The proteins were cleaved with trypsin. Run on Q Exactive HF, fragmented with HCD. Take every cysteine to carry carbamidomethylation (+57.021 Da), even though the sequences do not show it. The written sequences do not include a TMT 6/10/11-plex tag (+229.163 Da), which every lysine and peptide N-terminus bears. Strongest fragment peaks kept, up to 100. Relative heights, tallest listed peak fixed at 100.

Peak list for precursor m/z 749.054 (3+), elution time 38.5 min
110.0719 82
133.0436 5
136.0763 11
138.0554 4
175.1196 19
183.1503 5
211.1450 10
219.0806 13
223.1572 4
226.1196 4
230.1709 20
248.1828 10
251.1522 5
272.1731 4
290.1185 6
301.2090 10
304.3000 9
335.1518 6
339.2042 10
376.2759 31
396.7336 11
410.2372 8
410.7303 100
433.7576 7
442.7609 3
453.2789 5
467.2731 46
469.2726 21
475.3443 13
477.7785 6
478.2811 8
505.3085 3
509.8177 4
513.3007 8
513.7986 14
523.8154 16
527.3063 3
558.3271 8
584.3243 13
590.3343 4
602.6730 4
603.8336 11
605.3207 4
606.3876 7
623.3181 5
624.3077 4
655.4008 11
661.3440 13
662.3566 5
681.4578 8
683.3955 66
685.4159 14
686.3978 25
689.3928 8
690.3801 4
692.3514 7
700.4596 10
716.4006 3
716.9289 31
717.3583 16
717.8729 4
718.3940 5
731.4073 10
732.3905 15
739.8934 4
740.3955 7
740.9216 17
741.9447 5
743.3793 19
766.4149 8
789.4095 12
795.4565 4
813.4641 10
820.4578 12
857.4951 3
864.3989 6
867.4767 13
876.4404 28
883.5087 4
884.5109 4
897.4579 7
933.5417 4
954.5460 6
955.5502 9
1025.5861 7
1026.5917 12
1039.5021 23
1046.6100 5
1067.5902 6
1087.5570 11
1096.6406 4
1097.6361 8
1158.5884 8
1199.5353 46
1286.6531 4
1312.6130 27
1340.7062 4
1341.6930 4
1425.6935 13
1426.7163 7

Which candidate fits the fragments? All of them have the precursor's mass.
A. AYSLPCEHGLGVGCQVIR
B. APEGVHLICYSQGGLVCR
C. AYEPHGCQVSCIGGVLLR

Result: B, APEGVHLICYSQGGLVCR.

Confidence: high, 99%
Matched peaks:
- 110.0719: Imm-H
- 133.0436: Imm-C(cam)
- 136.0763: Imm-Y
- 175.1196: y1
- 223.1572: HL-CO internal
- 230.1709: intact tag
- 251.1522: HL internal
- 301.2090: b1
- 335.1518: y2
- 410.7303: b6²⁺
- 467.2731: b7²⁺
- 523.8154: b8²⁺
- 527.3063: b3
- 584.3243: b4
- 603.8336: b9²⁺
- 655.4008: a5
- 661.3440: y6
- 683.3955: b5
- 743.3793: precursor-NH3³⁺
- 789.4095: y7
- 820.4578: b6
- 876.4404: y8
- 897.4579: b15-H2O²⁺
- 933.5417: b7
- 1039.5021: y9
- 1046.6100: b8
- 1199.5353: y10
- 1312.6130: y11
- 1425.6935: y12